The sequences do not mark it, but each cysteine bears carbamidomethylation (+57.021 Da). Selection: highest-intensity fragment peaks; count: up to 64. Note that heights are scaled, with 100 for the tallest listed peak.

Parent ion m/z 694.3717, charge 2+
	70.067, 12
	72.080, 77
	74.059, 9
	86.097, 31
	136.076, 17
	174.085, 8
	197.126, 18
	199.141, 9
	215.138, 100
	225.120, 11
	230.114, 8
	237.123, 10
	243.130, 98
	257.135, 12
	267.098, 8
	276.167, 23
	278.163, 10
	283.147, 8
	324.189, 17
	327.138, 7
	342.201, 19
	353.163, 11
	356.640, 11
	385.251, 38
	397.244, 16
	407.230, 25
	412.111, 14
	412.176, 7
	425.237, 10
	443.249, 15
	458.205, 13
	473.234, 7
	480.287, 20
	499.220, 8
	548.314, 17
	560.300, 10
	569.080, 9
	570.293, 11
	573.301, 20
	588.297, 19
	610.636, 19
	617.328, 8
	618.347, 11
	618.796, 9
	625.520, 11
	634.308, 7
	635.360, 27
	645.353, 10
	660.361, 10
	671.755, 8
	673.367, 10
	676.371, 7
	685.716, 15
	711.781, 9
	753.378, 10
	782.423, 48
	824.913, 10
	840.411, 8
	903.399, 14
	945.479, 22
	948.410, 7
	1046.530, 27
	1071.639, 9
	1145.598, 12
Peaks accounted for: 385.251 = y3; 548.314 = y4; 635.360 = y5; 782.423 = y6; 945.479 = y7; 1046.530 = y8; 1145.598 = y9; 573.301 = y9(2+); 243.130 = b2; 342.201 = b3; 443.249 = b4; 753.378 = b6; 840.411 = b7; 225.120 = b2-H2O; 324.189 = b3-H2O; 425.237 = b4-H2O; 588.297 = b5-H2O; 215.138 = a2; 499.220 = int(TYFS); 70.067 = immonium P; 72.080 = immonium V; 74.059 = immonium T; 86.097 = immonium L/I; 136.076 = immonium Y
Proposed peptide: EIVTYFSYPLR, probability 99%
Modified residues: none; Monoisotopic mass: 1386.7184 Da; Error: +7.6 ppm; Backbone bonds with an ion: 7 of 10; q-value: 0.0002; Order not shown by the fragments: E1-I2, P9-R11

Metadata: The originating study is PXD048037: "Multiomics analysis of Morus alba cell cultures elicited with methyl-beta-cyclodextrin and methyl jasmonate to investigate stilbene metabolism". This one is from Morus alba. Sample details: material: suspension culture cells; extract: total protein, phenol extraction, tryptic digest; time: 72 h. The peptides result from digestion with trypsin. Which instrument and fragmentation? 6550 iFunnel Q-TOF LC/MS and CID.